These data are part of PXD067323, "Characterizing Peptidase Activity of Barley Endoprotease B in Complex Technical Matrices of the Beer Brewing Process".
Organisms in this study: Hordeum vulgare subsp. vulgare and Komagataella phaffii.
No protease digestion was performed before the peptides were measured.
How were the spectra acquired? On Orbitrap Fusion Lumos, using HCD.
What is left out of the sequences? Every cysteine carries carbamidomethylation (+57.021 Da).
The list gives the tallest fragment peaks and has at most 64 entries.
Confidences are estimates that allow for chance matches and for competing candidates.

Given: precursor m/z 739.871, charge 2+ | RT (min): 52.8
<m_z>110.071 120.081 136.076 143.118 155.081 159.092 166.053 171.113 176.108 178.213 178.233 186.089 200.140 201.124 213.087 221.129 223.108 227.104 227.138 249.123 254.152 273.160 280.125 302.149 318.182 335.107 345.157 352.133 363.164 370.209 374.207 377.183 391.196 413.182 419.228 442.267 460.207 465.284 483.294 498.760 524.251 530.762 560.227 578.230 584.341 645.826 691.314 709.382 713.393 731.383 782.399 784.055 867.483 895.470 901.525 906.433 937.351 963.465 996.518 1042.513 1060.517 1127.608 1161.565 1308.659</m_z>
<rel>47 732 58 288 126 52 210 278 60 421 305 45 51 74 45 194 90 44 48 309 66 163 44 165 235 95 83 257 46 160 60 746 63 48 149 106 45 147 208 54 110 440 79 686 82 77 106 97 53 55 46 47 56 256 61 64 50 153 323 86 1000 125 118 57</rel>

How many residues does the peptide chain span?
It has 13 residues.

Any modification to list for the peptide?
Yep: oxidation on M13.

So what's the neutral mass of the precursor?
Result 1477.727 Da; calc: (m/z − 1.00728) × 2.

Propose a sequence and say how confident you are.
AVFTPGSKLPEWM(ox)
Confidence in the match: secure, 99%

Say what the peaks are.
120.081 imm(F); 143.118 a2; 155.081 internal PG; 159.092 imm(W); 166.053 y1; 171.113 b2; 221.129 internal FT-CO; 227.104 internal PE; 249.123 internal FT; 318.182 b3; 352.133 y2; 370.209 internal PGSK; 413.182 internal PEW; 419.228 b4; 483.294 internal PGSKL; 498.760 y9-CH4SO++; 530.762 y9++; 578.230 y4; 691.314 y5; 901.525 b9; 906.433 y7; 963.465 y8; 996.518 y9-CH4SO; 1042.513 y9-H2O; 1060.517 y9; 1127.608 b11; 1161.565 y10

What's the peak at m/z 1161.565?
At m/z 1161.565 the ion is y10, which denotes the last 10 residues (TPGSKLPEWM), charge 1+.

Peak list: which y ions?
y1, y2, y4, y5, y7, y8, y9 and y10.

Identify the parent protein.
Bifunctional inhibitor/plant lipid transfer protein/seed storage helical domain-containing protein (LOC123449766, A0A8I6YKH0, Hordeum vulgare), residues 56 to 68.